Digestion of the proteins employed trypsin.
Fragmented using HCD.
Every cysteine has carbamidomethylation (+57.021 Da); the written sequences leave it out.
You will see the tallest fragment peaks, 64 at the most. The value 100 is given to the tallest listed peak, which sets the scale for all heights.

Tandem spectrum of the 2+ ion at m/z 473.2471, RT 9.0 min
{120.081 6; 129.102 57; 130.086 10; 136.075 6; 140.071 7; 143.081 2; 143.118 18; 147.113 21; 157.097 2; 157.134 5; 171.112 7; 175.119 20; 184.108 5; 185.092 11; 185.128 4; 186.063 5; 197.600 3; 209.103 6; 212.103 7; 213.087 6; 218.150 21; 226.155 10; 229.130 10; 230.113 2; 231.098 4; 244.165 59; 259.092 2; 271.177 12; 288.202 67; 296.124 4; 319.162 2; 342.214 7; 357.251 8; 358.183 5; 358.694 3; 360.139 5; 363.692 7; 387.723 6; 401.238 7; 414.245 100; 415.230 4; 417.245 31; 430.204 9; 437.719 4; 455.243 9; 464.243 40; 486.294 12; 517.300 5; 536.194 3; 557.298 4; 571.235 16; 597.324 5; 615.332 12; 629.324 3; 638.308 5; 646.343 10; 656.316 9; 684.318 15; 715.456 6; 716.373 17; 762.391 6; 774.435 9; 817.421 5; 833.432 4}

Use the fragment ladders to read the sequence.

The precursor ion at m/z 473.2471 carries charge 2+, so its neutral mass is 944.480 Da.

Start at 19.018 (water plus a proton) and follow the y series from the C-terminus:
y1 147.113: +128.095 = K
y2 244.165: +97.052 = P
y3 357.251: +113.086 = L/I
y4 486.294: +129.043 = E
y5 615.332: +129.038 = E
y6 716.373: +101.041 = T
y7 817.421: +101.048 = T
Beyond the last y ion, up to the whole peptide (MH+): 128.07 = Q

We match the spectrum to QTTEELPK, calculated mass 944.481 Da. The mass differences alone cannot distinguish L from I.

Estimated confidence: 0.99
Peak labels: 129.102 (y1-18), 130.086 (y1-17), 147.113 (y1), 212.103 (b2-18), 213.087 (b2-17), 226.155 (y2-18), 230.113 (b2), 244.165 (y2), 357.251 (y3), 358.694 (y6^2), 360.139 (TEE internal), 464.243 (prec-18^2), 486.294 (y4), 571.235 (b5-18), 597.324 (y5-18), 615.332 (y5), 684.318 (b6-18), 716.373 (y6), 817.421 (y7)